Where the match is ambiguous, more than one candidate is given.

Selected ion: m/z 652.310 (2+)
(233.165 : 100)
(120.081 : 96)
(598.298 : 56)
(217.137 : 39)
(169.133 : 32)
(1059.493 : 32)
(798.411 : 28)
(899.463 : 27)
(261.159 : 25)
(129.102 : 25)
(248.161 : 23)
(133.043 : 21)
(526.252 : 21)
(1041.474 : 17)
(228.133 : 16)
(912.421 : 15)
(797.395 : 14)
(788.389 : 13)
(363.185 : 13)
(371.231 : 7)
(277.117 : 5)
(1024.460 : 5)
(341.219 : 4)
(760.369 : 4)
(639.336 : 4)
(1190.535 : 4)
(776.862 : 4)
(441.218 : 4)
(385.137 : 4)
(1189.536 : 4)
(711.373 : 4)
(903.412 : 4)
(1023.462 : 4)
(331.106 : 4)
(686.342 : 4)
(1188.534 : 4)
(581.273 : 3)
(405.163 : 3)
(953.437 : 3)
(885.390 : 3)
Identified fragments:
y4: 598.298
y6: 798.411
y7: 899.463
y8: 1059.493
y9: 1190.535
b3: 405.163
y4-NH3: 581.273
y8-H2O: 1041.474
a2: 217.137
imm C(cam): 133.043
Interpretation: IMC[Carbamidomethyl]TSIPYYR (confidence 0.99)
Monoisotopic mass: 1302.6101 Da; Cleavages seen: 5 of 9; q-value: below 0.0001; Source protein: Zinc finger protein ZPR1 homolog (W03F9.1, O16999); Taxon: Caenorhabditis elegans; Order not fixed by the main ion series: S5-I6, P7-R10

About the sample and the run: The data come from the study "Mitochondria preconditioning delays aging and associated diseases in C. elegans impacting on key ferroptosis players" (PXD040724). The sample comes from Caenorhabditis elegans. Recorded for this sample: material: whole worms; extract: tryptic digest of worm lysate. For digestion, trypsin was used. Instrument used: Q Exactive.